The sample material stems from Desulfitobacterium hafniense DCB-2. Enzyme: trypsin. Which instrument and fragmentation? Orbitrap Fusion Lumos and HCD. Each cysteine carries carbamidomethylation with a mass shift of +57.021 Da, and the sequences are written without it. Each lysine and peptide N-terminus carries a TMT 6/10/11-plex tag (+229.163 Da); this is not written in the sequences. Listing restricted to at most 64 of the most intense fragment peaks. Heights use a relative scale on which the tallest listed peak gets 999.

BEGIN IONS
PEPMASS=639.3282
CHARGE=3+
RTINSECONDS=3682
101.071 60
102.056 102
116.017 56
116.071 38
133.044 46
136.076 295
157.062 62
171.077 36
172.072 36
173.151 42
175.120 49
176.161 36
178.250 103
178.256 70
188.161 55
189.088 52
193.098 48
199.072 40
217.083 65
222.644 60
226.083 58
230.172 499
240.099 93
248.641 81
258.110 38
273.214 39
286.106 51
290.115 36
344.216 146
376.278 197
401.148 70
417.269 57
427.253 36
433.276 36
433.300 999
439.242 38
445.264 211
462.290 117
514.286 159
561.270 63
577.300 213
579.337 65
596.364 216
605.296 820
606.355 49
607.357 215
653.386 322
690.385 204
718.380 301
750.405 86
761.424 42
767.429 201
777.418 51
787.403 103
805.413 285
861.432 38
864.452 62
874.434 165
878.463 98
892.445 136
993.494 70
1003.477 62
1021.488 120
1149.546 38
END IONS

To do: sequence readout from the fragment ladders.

Precursor at m/z 639.3282 and 3+, hence neutral mass 1914.963 Da.

y ions read from the C-terminal end; the starting point is water plus a proton (19.018):
y1 376.278: +357.260 = K(+229.16)
y2 433.300: +57.022 = G
y3 596.364: +163.064 = Y
y4 653.386: +57.022 = G
y5 767.429: +114.043 = N
Last y -> MH+ (whole peptide): 1148.54 = a gap, not read here

For the b series, read from the N-terminus and start from a proton (1.007):
b1 344.216: +343.209 = N with the terminal +229.16
b2 445.264: +101.048 = T
b3 605.296: +160.032 = C(+57.02)
b4 718.380: +113.084 = L/I
b5 805.413: +87.033 = S
b6 892.445: +87.032 = S
b7 1021.488: +129.043 = E
b8 1149.546: +128.058 = Q

The peptide comes out as NTCISSEQNGYGK, calculated mass 1914.951 Da. The mass differences alone cannot distinguish L from I.

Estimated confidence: 0.99
Ions assigned:
376.278,y(1)
433.300,y(2)
596.364,y(3)
653.386,y(4)
767.429,y(5)
344.216,b(1)
445.264,b(2)
605.296,b(3)
718.380,b(4)
805.413,b(5)
892.445,b(6)
1021.488,b(7)
1149.546,b(8)
579.337,y(3)-NH3
750.405,y(5)-NH3
878.463,y(6)-NH3
427.253,b(2)-H2O
787.403,b(5)-H2O
874.434,b(6)-H2O
1003.477,b(7)-H2O
417.269,a(2)
577.300,a(3)
690.385,a(4)
777.418,a(5)
864.452,a(6)
993.494,a(7)
172.072,internal NG
189.088,internal SE-CO
199.072,internal SE-H2O
217.083,internal SE
240.099,internal EQ-H2O
258.110,internal EQ
101.071,Q immonium
102.056,E immonium
133.044,C(cam) immonium
136.076,Y immonium
230.172,intact tag